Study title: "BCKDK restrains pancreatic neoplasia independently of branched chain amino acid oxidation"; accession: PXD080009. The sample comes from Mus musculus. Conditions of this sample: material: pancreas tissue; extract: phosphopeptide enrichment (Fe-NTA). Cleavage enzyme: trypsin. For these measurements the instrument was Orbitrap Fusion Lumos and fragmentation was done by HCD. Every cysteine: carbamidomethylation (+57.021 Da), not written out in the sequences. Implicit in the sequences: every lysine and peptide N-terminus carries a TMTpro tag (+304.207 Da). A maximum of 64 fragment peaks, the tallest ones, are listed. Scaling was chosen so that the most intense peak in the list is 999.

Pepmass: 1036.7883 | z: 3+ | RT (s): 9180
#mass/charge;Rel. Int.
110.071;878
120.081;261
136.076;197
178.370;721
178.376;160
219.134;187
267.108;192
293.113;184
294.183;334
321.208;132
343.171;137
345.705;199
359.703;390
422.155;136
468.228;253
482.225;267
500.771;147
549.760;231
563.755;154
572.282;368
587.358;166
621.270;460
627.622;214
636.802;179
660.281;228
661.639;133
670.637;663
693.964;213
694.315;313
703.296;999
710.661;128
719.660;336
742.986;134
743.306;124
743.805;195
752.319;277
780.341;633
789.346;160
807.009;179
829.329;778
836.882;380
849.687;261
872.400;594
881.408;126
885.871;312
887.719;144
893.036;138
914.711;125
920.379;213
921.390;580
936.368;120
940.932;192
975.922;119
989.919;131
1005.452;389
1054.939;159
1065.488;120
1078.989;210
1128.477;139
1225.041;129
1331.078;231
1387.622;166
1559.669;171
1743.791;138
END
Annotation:
110.071  imm. H
829.329  b11(2+)
780.341  b11-H3PO4(2+)
872.400  b13-H3PO4(2+)
921.390  b13(2+)
621.270  b7(2+)
359.703  b4-H3PO4(2+)
1005.452  b15-H3PO4(2+)
836.882  b12-H3PO4(2+)
572.282  b7-H3PO4(2+)
294.183  b3-H3PO4(2+)
694.315  b9-H3PO4(2+)
885.871  b12(2+)
482.225  b5(2+)
120.081  imm. F
1078.989  b16-H3PO4(2+)
136.076  imm. Y
743.805  b9(2+) M+1
267.108  internal-HE
940.932  b14-H3PO4(2+)
219.134  y2
293.113  internal-YE
636.802  b8-H3PO4(2+)
1559.669  b11-H3PO4
587.358  b3-H3PO4
1387.622  b9-H3PO4
563.755  b6(2+)
1743.791  b13-H3PO4
343.171  b3(2+)
422.155  internal-YEE
989.919  b14(2+)
1225.041  b18-H3PO4(2+)
743.306  b9(2+)
Peptide: RGS[+79.9663]MFYDEDGDLAHEFYEETIVT
Certainty: 99%
Formula: C128[13C]7H196N29[15N]2O49PS; Calculated monoisotopic mass: 3107.3432 Da; Precursor error: -0.0 ppm; Matched intensity: 57%; Protein: Tumor suppressor candidate 2 (Tusc2, Q9WVF8); Taxon: Mus musculus; Observed mass: 3107.343 Da; Peptide ends: one end was not made by the enzyme; Residues the ladder does not order: R1-S3, M4-F5, E8-D9, G10-D11, E15-I21, V22-T23